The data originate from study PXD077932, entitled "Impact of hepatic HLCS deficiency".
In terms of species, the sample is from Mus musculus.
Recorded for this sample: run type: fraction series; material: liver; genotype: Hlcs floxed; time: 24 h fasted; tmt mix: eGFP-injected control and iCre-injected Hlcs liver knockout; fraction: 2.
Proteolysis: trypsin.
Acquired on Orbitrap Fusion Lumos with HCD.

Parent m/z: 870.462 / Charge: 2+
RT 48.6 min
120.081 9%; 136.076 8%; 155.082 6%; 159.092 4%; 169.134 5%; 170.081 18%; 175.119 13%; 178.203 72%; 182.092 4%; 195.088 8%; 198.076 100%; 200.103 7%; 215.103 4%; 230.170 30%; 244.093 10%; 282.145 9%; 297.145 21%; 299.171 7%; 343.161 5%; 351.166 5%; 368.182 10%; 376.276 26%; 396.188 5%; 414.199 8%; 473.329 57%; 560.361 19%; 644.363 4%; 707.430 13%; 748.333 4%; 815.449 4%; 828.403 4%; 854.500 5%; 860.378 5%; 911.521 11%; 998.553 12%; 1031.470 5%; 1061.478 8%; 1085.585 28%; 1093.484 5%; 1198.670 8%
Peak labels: y1 +K[TMT6plex] (376.28); y2 +P (473.33); y3 +S (560.36); y4 +F (707.43); y5 +F (854.50); y6 +G (911.52); y7 +S (998.55); y8 +S (1085.59); y9 +I (1198.67); b2 +QA (200.10); b3 +V (299.17); b4 +D (414.20); b2-H2O (182.09); b3-NH3 (282.15); b4-H2O (396.19); VDQ internal (343.16); immonium F (120.08); tag ion (230.17)
Possible peptides:
  QAVDQISSGFFSPK[TMT6plex], 99%
Elemental formula: C76[13C]4H123N18[15N]O24; Calculated mass: 1738.9093 Da; Explained intensity: 45%; Bond coverage: 12 of 13; Protein: Glycogen phosphorylase, brain form (Pygb, Q8CI94); Location: 741-754; Residues the ladder does not order: Q1-A2